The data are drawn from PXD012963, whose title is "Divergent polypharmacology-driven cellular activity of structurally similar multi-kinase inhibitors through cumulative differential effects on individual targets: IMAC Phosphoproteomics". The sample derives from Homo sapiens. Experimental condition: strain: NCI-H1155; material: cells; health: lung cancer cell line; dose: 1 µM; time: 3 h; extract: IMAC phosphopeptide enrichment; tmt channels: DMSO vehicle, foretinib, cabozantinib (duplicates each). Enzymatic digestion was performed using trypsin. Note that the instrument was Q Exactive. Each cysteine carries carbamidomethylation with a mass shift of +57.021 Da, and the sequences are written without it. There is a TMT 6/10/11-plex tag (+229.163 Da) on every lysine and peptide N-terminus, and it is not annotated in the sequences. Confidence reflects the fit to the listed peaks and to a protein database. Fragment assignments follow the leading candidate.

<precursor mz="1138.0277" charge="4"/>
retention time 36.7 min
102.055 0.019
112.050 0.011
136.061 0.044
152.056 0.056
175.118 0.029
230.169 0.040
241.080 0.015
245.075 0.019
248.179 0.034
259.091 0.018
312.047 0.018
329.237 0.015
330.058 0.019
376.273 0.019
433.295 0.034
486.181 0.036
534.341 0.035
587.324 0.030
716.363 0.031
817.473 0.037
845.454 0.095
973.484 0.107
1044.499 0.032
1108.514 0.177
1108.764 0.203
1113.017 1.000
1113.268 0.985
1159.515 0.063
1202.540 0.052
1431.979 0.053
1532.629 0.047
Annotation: 175.118 is y1, 845.454 is y7, 329.237 is b1, 587.324 is b3, 716.363 is b4, 973.484 is b6, 1044.499 is b7, 1159.515 is b8, 1532.629 is b11, 1113.268 is precursor-H3PO4++++, 241.080 is int. EE-H2O, 245.075 is int. DE, 259.091 is int. EE, 102.055 is immonium E, 230.169 is intact tag
Peptide: VEEEQEADEEDVS(+79.97)EEEAESKEGTNKDFPQNAIR at M+1
ID confidence: 30%
Other candidates: VEEEQEADEEDVSEEEAES(+79.97)KEGTNKDFPQNAIR at M+1, 30%; VEEEQEADEEDVS(+79.97)EEEAESKEGTN(+0.98)KDFPQNAIR, 15%; VEEEQEADEEDVSEEEAESKEGT(+79.97)NKDFPQNAIR at M+1, 10%
Protein match: Thioredoxin-related transmembrane protein 1 (TMX1, Q9H3N1)
Location: 235-267
Taxon: Homo sapiens
Measured neutral mass: 4548.082 Da (M+1 peak)